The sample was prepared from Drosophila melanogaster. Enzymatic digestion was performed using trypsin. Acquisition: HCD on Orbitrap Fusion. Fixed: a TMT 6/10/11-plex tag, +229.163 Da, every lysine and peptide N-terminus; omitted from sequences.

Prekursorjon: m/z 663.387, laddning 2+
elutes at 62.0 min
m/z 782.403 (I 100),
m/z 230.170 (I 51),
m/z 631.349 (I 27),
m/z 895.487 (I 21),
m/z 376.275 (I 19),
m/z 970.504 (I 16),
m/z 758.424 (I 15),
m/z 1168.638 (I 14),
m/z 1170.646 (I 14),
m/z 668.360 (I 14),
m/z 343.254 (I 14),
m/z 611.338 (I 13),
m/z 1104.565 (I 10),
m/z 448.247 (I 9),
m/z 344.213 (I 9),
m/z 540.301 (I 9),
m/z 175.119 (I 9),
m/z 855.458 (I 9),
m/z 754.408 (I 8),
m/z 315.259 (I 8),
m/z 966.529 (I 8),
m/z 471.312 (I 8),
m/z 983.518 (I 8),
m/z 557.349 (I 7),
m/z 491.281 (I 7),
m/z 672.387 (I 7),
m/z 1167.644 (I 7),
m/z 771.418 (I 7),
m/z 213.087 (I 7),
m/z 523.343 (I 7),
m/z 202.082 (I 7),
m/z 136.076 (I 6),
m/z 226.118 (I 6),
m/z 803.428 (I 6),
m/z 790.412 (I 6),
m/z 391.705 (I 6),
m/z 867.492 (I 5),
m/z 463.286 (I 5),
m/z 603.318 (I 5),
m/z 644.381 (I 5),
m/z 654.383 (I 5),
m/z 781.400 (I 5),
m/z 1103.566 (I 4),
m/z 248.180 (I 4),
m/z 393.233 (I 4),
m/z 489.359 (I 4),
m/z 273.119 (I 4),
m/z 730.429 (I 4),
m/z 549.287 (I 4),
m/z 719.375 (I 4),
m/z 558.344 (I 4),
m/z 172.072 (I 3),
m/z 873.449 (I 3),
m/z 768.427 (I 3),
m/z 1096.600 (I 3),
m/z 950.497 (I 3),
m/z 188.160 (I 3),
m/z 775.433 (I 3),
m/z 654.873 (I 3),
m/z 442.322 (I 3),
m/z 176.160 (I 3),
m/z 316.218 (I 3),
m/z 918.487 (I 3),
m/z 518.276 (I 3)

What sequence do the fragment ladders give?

Neutral precursor mass: 1324.759 Da, from m/z 663.387 at charge 2+.

y series | from C-terminus | start H2O + H+ (19.018):
y1 376.275: +357.257 = K(+229.16)
y2 523.343: +147.068 = F
y3 654.383: +131.040 = M
y4 768.427: +114.044 = N
y5 855.458: +87.031 = S
y6 983.518: +128.060 = Q
Mass difference, last y ion to MH+: 342.25 = L/I with the terminal +229.16

b ladder as read from the N-terminus, with a proton (1.007) as the base:
b1 343.254: +342.247 = L/I with the terminal +229.16
b2 471.312: +128.058 = Q
b3 558.344: +87.032 = S
b4 672.387: +114.043 = N
b5 803.428: +131.041 = M
b6 950.497: +147.069 = F
Final b -> MH+ less water: 357.26 = K(+229.16)

The peptide in the match is LQSNMFK, at 1324.758 Da by calculation. Note that the steps do not separate L from I.

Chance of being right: 99%
Peak identities:
230.170  tag ion
376.275  y(1)
343.254  b(1)
855.458  y(5)
315.259  a(1)
471.312  b(2)
983.518  y(6)
672.387  b(4)
523.343  y(2)
803.428  b(5)
654.383  y(3)
558.344  b(3)
768.427  y(4)
950.497  b(6)
775.433  a(5)
654.873  prec-NH3++